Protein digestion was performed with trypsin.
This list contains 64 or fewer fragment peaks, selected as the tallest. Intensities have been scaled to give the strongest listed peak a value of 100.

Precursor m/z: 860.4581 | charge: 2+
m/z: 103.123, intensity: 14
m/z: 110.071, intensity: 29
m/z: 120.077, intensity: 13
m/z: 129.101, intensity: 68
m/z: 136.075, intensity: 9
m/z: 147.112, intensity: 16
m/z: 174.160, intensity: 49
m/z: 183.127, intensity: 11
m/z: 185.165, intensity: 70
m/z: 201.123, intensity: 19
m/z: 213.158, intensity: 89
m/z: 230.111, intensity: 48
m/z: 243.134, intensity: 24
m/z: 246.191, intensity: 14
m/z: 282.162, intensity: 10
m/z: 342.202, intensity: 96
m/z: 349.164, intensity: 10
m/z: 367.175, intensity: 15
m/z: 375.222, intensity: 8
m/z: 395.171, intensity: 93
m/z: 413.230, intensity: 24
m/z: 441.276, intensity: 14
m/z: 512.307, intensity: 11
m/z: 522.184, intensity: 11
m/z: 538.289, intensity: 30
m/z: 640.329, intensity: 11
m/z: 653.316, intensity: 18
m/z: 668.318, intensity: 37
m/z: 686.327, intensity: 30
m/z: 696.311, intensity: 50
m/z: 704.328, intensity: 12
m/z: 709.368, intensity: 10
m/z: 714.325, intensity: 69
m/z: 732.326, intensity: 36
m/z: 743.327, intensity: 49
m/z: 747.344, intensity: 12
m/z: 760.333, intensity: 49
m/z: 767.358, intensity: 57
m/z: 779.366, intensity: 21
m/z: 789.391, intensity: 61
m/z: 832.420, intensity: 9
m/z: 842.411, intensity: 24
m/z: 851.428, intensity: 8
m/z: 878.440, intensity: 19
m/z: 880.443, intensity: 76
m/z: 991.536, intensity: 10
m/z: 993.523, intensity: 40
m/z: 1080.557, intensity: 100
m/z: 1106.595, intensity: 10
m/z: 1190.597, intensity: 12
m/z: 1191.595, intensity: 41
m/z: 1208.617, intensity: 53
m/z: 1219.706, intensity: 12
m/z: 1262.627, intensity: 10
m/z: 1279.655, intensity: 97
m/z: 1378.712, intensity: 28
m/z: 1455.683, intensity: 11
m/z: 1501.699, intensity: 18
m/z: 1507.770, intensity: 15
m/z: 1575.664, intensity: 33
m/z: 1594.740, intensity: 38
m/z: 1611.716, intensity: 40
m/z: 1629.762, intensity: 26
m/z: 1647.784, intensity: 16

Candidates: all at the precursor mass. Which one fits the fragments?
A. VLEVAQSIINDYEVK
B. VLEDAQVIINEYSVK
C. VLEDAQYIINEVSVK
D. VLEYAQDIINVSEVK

Chosen: A (VLEVAQSIINDYEVK). Counting the matched b and y ions gives 17 for A, 5 for B, 5 for C and 6 for D.

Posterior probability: 0.99
Peak identities:
y1-H2O 129.101
immonium Y 136.075
y1 147.112
a2 185.165
int. SI 201.123
b2 213.158
int. LE 243.134
b3 342.202
y3 375.222
b4 441.276
b5 512.307
int. NDYE 522.184
y4 538.289
y11++ 640.329
y5 653.316
y6 767.358
y7 880.443
y8 993.523
y9 1080.557
y10-H2O 1190.597
y10-NH3 1191.595
y10 1208.617
y11-NH3 1262.627
y11 1279.655
y12 1378.712
y13 1507.770